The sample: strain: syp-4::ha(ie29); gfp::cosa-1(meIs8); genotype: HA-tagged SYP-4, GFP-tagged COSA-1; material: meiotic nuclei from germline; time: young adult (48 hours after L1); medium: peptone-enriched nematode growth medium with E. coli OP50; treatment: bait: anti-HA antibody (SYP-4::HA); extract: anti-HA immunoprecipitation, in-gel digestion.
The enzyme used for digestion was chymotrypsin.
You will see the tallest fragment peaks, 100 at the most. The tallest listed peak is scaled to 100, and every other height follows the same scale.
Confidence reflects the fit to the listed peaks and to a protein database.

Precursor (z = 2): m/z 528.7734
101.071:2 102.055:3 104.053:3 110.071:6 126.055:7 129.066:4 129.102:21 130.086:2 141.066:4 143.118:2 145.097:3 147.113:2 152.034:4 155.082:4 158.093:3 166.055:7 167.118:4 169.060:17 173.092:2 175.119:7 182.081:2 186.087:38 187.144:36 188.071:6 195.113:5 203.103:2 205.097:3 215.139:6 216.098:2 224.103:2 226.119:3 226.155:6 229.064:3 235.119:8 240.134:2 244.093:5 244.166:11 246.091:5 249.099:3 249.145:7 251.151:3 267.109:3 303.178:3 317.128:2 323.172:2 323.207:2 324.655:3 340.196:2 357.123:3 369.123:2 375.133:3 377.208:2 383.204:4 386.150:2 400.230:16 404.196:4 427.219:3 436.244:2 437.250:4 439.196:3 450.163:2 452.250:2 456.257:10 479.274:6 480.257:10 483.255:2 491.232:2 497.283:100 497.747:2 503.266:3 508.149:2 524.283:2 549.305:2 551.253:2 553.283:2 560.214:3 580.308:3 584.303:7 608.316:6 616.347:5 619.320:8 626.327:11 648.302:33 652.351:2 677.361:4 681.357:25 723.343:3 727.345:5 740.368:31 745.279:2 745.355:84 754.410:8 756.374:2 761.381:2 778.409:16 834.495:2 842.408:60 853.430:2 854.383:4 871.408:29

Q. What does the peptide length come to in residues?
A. The peptide is 9 residues long.

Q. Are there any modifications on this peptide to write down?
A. Yes. Present: oxidation on M9.

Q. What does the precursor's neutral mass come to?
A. Result 1055.532 Da; calc: (m/z − 1.00728) × 2.

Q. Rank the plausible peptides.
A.
#1 TIPPPKEQM(ox): 95%

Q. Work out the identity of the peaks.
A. y1 +M(ox) at 166.055; y4 +KEQ at 551.253; y5 +P at 648.302; y5++ at 324.655; y6 +P at 745.355; y7 +P at 842.408; b2 +TI at 215.139; y5-CH4SO at 584.303; y6-CH4SO at 681.357; y6-H2O at 727.345; y7-CH4SO at 778.409; a2 at 187.144; internal PPK at 323.207; internal PPKE at 452.250; internal PKEQ at 483.255; internal PPPKE at 549.305; internal PPKEQ at 580.308; internal PPPKEQ at 677.361; immonium Q at 101.071; immonium E at 102.055; immonium M at 104.053

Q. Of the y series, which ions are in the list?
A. y1, y4, y5, y6 and y7.

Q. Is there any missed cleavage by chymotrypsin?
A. No, none.